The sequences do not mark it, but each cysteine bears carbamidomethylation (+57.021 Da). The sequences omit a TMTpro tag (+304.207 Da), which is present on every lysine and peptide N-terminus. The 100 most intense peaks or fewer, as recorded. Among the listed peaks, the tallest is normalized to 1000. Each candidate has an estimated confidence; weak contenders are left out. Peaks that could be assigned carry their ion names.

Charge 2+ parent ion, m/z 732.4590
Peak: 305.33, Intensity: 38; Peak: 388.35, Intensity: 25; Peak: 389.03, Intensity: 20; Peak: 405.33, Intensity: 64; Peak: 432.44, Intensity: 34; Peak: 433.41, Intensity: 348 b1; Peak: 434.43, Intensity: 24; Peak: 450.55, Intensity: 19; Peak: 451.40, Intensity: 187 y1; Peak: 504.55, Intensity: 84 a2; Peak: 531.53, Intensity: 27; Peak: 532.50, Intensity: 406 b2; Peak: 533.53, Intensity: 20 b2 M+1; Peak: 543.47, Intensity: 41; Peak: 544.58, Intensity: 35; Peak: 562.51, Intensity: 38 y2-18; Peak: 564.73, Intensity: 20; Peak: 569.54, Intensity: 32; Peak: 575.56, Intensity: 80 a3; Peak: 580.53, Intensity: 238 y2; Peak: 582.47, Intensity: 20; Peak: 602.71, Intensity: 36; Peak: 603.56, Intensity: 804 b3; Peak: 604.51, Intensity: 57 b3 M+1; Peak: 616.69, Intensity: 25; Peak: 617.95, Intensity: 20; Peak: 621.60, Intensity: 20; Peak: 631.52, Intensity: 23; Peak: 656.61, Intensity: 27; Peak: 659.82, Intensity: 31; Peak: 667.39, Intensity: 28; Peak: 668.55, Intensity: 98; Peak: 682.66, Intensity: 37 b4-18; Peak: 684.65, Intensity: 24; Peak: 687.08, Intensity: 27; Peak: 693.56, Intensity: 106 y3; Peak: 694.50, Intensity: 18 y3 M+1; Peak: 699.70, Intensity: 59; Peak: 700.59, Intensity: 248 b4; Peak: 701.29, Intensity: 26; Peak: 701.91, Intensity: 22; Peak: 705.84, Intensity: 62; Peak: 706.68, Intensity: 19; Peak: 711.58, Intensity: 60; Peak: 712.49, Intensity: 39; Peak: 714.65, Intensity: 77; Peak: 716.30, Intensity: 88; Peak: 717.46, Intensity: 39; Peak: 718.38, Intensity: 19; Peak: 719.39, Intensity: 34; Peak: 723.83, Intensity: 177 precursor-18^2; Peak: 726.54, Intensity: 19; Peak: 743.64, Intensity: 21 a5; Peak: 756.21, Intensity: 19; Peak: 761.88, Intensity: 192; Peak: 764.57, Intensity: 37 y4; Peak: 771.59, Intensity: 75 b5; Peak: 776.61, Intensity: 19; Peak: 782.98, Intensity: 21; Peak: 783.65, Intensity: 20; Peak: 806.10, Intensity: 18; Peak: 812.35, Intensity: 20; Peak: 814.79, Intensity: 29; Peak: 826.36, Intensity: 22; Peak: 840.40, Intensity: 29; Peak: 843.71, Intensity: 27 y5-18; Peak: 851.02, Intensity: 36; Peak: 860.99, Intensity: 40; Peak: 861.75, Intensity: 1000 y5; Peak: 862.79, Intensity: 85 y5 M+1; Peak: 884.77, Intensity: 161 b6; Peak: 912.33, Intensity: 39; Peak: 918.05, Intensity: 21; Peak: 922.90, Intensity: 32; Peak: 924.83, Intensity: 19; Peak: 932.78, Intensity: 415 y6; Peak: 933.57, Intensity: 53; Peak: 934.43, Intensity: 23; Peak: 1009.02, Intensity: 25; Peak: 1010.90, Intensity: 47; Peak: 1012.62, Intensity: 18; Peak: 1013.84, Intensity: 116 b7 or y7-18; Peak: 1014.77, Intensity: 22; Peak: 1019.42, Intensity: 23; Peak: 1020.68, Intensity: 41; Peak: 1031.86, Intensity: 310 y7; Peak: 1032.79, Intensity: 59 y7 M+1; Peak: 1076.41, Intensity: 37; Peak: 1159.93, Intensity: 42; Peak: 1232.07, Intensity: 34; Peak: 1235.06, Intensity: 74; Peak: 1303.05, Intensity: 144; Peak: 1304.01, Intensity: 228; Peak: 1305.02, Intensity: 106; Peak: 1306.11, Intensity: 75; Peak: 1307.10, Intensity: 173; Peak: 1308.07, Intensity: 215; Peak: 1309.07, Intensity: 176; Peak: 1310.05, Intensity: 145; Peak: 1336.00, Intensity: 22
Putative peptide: QVAPAIEK (confident)
PTMs: only the fixed ones | Monoisotopic mass: 1462.9005 Da | Bonds covered: 7 of 7 | Protein match: Microtubule cross-linking factor 1 (MTCL1, Q9Y4B5) | Location: 1688-1695 | Stretches of unproven order: none

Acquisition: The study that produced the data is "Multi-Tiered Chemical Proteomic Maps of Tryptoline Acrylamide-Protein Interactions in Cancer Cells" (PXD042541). This sample is of Homo sapiens origin. Experimental condition: strain: Ramos; material: cells. The digestion used trypsin. The data were collected using CID fragmentation. The fragment scans are low resolution (about ±0.5 m/z).